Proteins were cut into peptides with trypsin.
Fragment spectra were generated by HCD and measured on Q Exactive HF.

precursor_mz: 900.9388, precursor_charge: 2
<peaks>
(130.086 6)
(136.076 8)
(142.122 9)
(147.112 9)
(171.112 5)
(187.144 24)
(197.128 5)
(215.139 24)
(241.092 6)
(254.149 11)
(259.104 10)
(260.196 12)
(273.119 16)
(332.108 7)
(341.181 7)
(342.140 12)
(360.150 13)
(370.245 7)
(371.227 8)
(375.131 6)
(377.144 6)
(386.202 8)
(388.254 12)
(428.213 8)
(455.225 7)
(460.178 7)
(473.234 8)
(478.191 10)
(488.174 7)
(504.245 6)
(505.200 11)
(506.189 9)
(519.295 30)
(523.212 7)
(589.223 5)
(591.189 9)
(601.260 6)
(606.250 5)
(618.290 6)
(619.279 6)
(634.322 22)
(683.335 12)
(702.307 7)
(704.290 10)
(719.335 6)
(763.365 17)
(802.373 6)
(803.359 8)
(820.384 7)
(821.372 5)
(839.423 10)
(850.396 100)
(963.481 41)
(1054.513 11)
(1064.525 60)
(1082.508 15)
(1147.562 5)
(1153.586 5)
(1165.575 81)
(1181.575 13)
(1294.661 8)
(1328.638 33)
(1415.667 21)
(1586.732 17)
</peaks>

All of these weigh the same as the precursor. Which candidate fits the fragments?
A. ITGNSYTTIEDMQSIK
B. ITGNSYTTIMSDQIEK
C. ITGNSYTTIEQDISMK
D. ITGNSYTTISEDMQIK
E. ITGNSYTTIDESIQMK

The peptide is ITGNSYTTISEDMQIK (D). Count of matched b and y ions: 12 for A, 12 for B, 11 for C, 16 for D and 12 for E.

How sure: 99%
Ion assignments: 130.086 is y1-NH3 | 136.076 is immonium Y | 147.112 is y1 | 187.144 is a2 | 197.128 is b2-H2O | 215.139 is b2 | 241.092 is int(GNS-H2O) | 254.149 is b3-H2O | 259.104 is int(GNS) | 260.196 is y2 | 273.119 is int(TGN) | 332.108 is int(SED) | 360.150 is int(TGNS) | 370.245 is y3-H2O | 371.227 is y3-NH3 | 375.131 is int(DMQ) | 386.202 is b4 | 388.254 is y3 | 455.225 is b5-H2O | 473.234 is b5 | 519.295 is y4 | 618.290 is b6-H2O | 634.322 is y5 | 719.335 is b7-H2O | 763.365 is y6 | 820.384 is b8-H2O | 821.372 is b8-NH3 | 850.396 is y7 | 963.481 is y8 | 1064.525 is y9 | 1147.562 is y10-H2O | 1165.575 is y10 | 1328.638 is y11 | 1415.667 is y12 | 1586.732 is y14